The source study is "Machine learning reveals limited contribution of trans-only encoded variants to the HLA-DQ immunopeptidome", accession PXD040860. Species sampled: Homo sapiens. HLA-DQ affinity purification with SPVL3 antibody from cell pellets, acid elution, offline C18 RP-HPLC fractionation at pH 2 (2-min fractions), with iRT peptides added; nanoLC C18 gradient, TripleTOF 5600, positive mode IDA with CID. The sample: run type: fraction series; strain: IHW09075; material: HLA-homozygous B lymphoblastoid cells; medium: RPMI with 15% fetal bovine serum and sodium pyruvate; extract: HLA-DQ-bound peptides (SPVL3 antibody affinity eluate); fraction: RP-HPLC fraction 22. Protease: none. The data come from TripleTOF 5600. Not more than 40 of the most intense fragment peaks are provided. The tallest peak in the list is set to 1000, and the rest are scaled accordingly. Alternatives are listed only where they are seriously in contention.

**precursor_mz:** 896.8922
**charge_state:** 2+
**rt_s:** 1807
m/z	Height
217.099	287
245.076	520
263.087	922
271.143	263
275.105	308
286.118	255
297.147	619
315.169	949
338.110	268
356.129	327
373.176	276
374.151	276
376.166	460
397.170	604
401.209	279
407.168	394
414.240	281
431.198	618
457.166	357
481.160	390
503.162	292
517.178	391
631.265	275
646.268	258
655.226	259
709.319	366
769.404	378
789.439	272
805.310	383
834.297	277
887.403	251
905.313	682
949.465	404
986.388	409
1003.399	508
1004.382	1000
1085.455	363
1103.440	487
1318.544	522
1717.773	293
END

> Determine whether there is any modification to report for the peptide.
No, there is none to report.

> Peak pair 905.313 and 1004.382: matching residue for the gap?
The two peaks differ by 99.069; this matches valine (V), residue mass 99.068.

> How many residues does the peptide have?
A total of 16 residues.

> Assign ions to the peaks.
263.087 y(2), 376.166 y(3), 245.076 b(2), 503.162 b(4), 905.313 b(8), 1004.382 b(9), 1103.440 b(10), 1318.544 b(12), 986.388 b(9)-18, 1085.455 b(10)-18, 315.169 int VSQ, 373.176 int SDAV, 414.240 int VVSQ

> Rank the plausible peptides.
EDEEESDAVVSQVLDE [near certain]

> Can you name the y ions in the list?
y2 and y3.

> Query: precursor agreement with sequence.
The deviation from the calculated m/z of 896.8840 is +9.2 ppm.

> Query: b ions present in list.
b2, b4, b8, b9, b10 and b12.